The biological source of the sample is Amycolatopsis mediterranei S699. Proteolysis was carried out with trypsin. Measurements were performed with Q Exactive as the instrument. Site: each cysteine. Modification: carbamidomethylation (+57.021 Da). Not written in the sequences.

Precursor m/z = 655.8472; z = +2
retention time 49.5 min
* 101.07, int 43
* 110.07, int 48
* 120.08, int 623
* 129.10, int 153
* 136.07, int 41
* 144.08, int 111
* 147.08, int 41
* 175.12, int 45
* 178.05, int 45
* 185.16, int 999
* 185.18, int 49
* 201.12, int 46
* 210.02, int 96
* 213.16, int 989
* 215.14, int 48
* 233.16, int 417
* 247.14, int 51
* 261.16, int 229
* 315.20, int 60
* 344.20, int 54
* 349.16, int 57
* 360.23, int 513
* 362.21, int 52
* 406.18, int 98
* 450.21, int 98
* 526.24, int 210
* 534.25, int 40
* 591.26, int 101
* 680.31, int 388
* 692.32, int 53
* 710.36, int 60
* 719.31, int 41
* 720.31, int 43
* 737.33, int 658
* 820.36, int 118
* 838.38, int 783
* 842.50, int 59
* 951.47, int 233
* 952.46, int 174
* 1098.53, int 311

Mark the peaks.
{"147.08": "y(2) +GA", "526.24": "y(6)", "680.31": "y(8) +PG", "737.33": "y(9) +G", "838.38": "y(10) +T", "951.47": "y(11) +L", "1098.53": "y(12) +F", "213.16": "b(2) +LV", "360.23": "b(3) +F", "720.31": "y(9)-NH3", "820.36": "y(10)-H2O", "185.16": "a(2)", "215.14": "int(LT)", "233.16": "int(FL-CO)", "247.14": "int(VF)", "261.16": "int(FL)", "344.20": "int(FLT-H2O)", "349.16": "int(GPGH)", "362.21": "int(FLT)", "406.18": "int(PGHGG)", "101.07": "imm. Q", "110.07": "imm. H", "120.08": "imm. F"}

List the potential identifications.
* LVFLTGPGHGGQGA - almost certain, 99%

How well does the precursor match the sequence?
Theoretical m/z 655.8462; mass error +1.5 ppm.

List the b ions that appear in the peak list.
b2 and b3.

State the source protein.
FHA domain-containing protein (RAM_25405, A0A9R0UA78), residues 140 to 153.

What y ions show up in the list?
y2, y6, y8, y9, y10, y11 and y12.